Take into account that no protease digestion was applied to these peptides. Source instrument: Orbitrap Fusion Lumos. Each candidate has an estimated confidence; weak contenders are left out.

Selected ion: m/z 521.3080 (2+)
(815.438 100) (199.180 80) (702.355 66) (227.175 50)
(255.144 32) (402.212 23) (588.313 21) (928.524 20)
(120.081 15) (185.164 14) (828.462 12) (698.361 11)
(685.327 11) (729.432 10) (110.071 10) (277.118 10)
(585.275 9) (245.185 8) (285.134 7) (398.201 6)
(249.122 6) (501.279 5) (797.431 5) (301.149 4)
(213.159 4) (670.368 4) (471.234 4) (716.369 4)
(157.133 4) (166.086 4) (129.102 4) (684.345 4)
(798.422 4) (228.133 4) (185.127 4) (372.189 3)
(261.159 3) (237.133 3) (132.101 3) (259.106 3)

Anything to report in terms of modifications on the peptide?
None to report.

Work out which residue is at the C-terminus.
Valine, i.e. V.

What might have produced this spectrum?
LLINSVFHV
Estimated confidence: 99%

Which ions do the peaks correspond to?
| m/z | ion |
|---|---|
| 110.07 | imm. H |
| 120.08 | imm. F |
| 199.18 | a2+ |
| 227.18 | b2+ |
| 228.13 | IN internal |
| 237.13 | y2-H2O+ |
| 255.14 | y2+ |
| 285.13 | FH internal |
| 301.15 | NSV internal |
| 402.21 | y3+ |
| 471.23 | SVFH internal |
| 501.28 | y4+ |
| 588.31 | y5+ |
| 684.35 | y6-H2O+ |
| 685.33 | y6-NH3+ |
| 702.36 | y6+ |
| 797.43 | y7-H2O+ |
| 815.44 | y7+ |
| 928.52 | y8+ |

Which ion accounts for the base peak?
The peak at m/z 815.438 comes from y7+, that is, the last 7 residues (INSVFHV), charge 1+.

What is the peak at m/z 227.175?
The m/z 227.175 peak is b2+, meaning the first 2 residues (LL), charge 1+.